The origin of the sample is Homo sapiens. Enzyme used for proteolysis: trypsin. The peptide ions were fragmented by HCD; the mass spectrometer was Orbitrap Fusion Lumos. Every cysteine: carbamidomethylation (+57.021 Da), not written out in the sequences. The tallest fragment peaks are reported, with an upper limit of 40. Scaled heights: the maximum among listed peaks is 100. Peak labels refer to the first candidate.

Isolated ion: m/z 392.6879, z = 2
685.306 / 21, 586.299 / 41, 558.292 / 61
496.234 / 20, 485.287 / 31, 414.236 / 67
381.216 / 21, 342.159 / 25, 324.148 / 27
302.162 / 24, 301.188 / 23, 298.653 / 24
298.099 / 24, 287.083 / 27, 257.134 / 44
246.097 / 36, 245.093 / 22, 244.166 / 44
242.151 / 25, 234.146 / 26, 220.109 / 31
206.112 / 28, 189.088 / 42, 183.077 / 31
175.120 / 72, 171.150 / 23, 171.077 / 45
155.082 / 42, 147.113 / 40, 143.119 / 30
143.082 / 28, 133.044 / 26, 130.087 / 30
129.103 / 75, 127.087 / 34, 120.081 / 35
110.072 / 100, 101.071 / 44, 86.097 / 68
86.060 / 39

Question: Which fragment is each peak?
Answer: 120.081 F immonium; 129.103 a2; 130.087 y1-NH3; 133.044 C(cam) immonium; 147.113 y1; 234.146 y2; 381.216 y3; 685.306 y6

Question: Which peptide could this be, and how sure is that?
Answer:
  VGSCFSK (0.95)

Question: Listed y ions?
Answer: y1, y2, y3 and y6.

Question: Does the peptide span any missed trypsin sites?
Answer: There are none.

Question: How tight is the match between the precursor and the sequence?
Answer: The error is +3.5 ppm, given a calculated m/z of 392.6865.

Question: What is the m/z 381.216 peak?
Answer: The ion at m/z 381.216 is y3, corresponding to the last 3 residues (FSK), charge 1+.